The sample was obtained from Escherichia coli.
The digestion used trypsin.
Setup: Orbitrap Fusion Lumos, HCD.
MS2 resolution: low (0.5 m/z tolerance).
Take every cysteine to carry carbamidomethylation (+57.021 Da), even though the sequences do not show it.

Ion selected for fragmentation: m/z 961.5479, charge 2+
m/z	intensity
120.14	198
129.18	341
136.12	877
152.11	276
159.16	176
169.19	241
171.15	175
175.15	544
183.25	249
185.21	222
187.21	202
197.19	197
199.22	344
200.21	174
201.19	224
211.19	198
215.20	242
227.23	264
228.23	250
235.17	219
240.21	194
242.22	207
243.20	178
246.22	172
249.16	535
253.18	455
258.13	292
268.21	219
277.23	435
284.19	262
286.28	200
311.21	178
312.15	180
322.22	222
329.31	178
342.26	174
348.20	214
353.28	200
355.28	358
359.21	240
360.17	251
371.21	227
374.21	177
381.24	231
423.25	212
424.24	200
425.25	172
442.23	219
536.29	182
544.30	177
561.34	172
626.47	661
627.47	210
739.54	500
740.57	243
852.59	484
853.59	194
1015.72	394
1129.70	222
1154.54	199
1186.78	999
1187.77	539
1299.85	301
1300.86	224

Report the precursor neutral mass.
1921.081 Da, from (m/z − 1.00728) × 2.

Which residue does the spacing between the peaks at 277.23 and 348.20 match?
It works out to 70.97, which fits alanine (A) (residue mass 71.04).

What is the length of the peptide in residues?
Its length is 18 residues.

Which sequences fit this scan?
1) IYASSTIGNYILPAVIAR	90%

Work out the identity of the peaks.
y1 (175.15), y2 (246.22), y3 (359.21), y6 (626.47), y7 (739.54), y8 (852.59), y9 (1015.72), y10 (1129.70), y11 (1186.78), y12 (1299.85), b2 (277.23), b3 (348.20), y3-NH3 (342.26), a2 (249.16), immonium Y (136.12), y6 isotope (627.47), y7 isotope (740.57), y8 isotope (853.59), y11 isotope (1187.77), y12 isotope (1300.86)

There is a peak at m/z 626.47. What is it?
For m/z 626.47, the assignment is y6: the last 6 residues (PAVIAR), charge 1+.

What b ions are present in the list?
b2 and b3.

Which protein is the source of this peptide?
Uncharacterized HTH-type transcriptional regulator YeiE (yeiE, P0ACR6), residues 93 to 110.

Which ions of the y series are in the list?
y1, y2, y3, y6, y7, y8, y9, y10, y11 and y12.